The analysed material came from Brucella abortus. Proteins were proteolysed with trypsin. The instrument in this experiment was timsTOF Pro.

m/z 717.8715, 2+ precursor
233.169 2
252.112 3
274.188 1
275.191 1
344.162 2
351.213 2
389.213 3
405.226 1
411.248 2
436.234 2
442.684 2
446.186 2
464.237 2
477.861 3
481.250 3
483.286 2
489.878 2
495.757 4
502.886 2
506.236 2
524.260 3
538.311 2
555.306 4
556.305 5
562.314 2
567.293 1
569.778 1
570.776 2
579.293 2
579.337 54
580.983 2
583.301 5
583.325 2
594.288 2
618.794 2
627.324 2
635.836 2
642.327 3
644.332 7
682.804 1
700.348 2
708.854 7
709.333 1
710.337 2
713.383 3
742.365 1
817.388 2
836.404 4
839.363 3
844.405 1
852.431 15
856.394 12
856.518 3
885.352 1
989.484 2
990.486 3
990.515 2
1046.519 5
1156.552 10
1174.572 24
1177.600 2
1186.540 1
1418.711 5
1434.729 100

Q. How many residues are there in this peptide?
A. Number of residues: 13.

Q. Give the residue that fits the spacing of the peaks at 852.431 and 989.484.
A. Gap of 137.053 observed, consistent with residue mass 137.059 for histidine (H).

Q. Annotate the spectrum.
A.
ion	m/z
y(2)	274.188
y(3)	411.248
y(5)	579.337
y(8)	852.431
y(9)	989.484
y(10)	1046.519
y(11)	1174.572
y(12) 2+	644.332
b(3)	389.213
b(5)	583.301
b(8)	856.394
y(5)-NH3	562.314
y(11)-H2O	1156.552
b(8)-NH3	839.363
a(2)	233.169
a(5)	555.306
precursor-H2O 2+	708.854
precursor	1434.729
int. GHG	252.112
int. PAHV	405.226
int. LQGH	436.234

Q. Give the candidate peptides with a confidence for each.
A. FLQGHGTDPAHVR
Confidence: 90%

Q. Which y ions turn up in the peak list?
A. y2, y3, y5, y8, y9, y10, y11 and y12.

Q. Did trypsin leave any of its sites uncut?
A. Zero.

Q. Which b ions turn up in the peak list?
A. b3, b5 and b8.